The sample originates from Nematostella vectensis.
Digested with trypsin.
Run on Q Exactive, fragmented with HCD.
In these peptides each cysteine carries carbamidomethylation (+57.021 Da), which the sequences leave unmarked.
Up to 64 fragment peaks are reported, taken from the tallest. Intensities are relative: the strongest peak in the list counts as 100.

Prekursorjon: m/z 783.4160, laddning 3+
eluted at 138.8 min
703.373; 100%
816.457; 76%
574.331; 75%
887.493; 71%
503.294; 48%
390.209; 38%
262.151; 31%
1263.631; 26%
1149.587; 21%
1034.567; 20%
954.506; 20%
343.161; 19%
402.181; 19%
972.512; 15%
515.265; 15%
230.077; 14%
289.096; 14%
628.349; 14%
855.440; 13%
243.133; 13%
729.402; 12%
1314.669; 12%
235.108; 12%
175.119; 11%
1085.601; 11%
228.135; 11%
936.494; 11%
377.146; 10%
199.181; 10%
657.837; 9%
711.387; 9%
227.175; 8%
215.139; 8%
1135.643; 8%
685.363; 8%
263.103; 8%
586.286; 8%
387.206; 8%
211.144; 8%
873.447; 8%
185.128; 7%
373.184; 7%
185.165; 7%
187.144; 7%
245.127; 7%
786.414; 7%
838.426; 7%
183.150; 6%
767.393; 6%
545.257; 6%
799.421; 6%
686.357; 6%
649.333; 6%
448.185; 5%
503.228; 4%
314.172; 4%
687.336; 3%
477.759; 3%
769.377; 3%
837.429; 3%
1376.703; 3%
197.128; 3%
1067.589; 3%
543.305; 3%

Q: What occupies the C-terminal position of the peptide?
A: Arginine (R)

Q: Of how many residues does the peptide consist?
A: Its length is 21 residues.

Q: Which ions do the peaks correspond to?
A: y1+ at 175.119; internal AL at 185.128; internal LT-CO at 187.144; internal LT-H2O at 197.128; a2+ at 199.181; internal LT at 215.139; b2+ at 227.175; internal IN at 228.135; internal ND at 230.077; internal DF-CO at 235.108; internal LE at 243.133; y2-NH3+ at 245.127; y2+ at 262.151; internal DF at 263.103; internal CQ at 289.096; internal ALE at 314.172; internal IND at 343.161; y3-NH3+ at 373.184; internal NDF at 377.146; b3+ at 387.206; y3+ at 390.209; internal LCQ at 402.181; internal NDFA at 448.185; internal CQLT at 503.228; y4+ at 503.294; b4+ at 515.265; y5+ at 574.331; b5+ at 628.349; y6-H2O+ at 685.363; y6+ at 703.373; b6-H2O+ at 711.387; b6+ at 729.402; b7+ at 786.414; y7+ at 816.457; b8-H2O+ at 855.440; b8+ at 873.447; y8+ at 887.493; b9-H2O+ at 954.506; b9+ at 972.512; y9+ at 1034.567; b10-H2O+ at 1067.589; b10+ at 1085.601; y10+ at 1149.587; y11+ at 1263.631; b12+ at 1314.669

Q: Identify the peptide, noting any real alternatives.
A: ILCQLTGSVINDFALEALQSR [99%]

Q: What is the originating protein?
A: Uncharacterized protein (NEMVEDRAFT_v1g224047, A8DUW1), residues 1 to 21.

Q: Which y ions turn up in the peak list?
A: y1, y2, y3, y4, y5, y6, y7, y8, y9, y10 and y11.